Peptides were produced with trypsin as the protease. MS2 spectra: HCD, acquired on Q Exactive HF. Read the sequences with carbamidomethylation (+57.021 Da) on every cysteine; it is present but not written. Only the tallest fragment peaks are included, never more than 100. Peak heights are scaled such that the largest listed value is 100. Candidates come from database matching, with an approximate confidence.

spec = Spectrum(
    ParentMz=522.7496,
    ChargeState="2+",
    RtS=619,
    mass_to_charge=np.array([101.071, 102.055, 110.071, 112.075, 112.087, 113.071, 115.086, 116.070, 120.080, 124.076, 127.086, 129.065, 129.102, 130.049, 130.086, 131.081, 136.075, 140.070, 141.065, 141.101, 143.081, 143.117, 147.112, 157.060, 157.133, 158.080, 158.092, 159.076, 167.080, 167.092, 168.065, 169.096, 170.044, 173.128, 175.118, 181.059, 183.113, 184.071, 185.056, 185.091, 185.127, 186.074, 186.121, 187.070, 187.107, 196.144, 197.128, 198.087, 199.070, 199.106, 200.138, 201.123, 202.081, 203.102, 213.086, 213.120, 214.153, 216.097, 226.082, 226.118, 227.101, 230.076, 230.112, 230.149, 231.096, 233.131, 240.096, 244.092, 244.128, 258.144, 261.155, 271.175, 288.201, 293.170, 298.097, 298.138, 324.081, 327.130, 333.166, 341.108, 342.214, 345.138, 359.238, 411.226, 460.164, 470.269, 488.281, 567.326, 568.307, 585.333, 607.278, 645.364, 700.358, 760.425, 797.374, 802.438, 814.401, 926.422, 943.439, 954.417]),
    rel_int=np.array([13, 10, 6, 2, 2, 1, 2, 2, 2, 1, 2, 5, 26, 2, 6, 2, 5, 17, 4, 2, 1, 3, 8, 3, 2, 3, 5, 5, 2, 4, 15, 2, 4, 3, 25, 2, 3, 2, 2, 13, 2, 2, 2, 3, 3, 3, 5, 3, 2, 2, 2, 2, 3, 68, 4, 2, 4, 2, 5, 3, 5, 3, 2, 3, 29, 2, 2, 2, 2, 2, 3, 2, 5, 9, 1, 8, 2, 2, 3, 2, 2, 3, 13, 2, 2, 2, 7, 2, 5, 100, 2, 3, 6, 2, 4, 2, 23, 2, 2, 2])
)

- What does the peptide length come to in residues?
  Length: 9 residues.

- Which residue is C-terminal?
  Arginine, written R.

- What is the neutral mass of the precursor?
  1043.485 Da, the result of (m/z minus 1.00728) times 2.

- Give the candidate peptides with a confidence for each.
  TENDPEAIR (almost certain)

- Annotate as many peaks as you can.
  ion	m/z
immonium E	102.055
immonium R-NH3	112.087
internal AI-CO	157.133
y(1)-NH3+	158.092
y(1)+	175.118
internal AI	185.127
internal PE-CO	199.106
internal ND-CO	202.081
a(2)+	203.102
b(2)-H2O+	213.086
internal EN-CO	216.097
internal EN-H2O	226.082
internal PE	227.101
internal ND	230.076
b(2)+	231.096
internal EN	244.092
y(2)-NH3+	271.175
y(2)+	288.201
y(5)++	293.170
internal PEA	298.138
b(3)-H2O+	327.130
y(3)-NH3+	342.214
b(3)+	345.138
y(3)+	359.238
b(4)+	460.164
y(4)-H2O+	470.269
y(4)+	488.281
y(5)-H2O+	567.326
y(5)-NH3+	568.307
y(5)+	585.333
y(6)+	700.358
y(7)-NH3+	797.374
y(7)+	814.401
y(8)-NH3+	926.422
y(8)+	943.439

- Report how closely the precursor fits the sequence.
  Computed m/z 522.7515, giving -3.5 ppm error.

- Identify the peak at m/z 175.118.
  At m/z 175.118 the ion is y(1)+, which denotes the last residue (R), charge 1+.